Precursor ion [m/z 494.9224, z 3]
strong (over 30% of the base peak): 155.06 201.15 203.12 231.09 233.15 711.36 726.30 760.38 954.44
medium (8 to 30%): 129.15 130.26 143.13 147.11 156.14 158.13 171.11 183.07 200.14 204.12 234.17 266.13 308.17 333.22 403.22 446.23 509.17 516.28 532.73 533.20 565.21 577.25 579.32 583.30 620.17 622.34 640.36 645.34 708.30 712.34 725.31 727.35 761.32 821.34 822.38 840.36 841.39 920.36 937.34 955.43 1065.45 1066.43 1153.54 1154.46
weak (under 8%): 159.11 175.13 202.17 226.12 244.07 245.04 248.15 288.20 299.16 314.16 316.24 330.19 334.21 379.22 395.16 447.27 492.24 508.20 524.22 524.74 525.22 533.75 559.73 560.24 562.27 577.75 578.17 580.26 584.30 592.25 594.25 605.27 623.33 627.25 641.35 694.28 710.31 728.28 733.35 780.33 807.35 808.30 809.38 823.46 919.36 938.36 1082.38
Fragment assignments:
ion	m/z
y1 +K	147.11
y2 +W	333.22
y3 +L	446.23
y4 +H	583.30
y5 +G	640.36
y6 +A	711.36
y7 +E	840.36
y8 +N	954.44
y10 +AQ	1153.54
y10++	577.25
b2 +VM	231.09
b3 +V	330.19
b4++ +A	201.15
y5-H2O	622.34
y7-H2O	822.38
y9-NH3	1065.45
y9-H2O++	532.73
a2	203.12
y3 M+1	447.27
y5 M+1	641.35
y6 M+1	712.34
y7-H2O M+1	823.46
y7 M+1	841.39
y8 M+1	955.43
y9-NH3 M+1	1066.43
Possible identities:
1. VMVAQNEAGHLWK (99%)
Mods: none
Calculated monoisotopic mass: 1481.7449 Da
Intensity explained: 38%
Bonds covered: 11 of 12
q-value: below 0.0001
Protein match: YbjN domain-containing protein (Tery_3832, Q10XZ9)
Protein positions: 50-62
Species: Trichodesmium erythraeum
Observed mass: 1481.745 Da
Order taken from the database: V1-M2

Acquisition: Species: Trichodesmium erythraeum IMS101. Sample conditions: strain: IMS101. Digestion of the proteins employed trypsin. Data were collected on Orbitrap Fusion. Fragment m/z values are accurate only to about 0.5.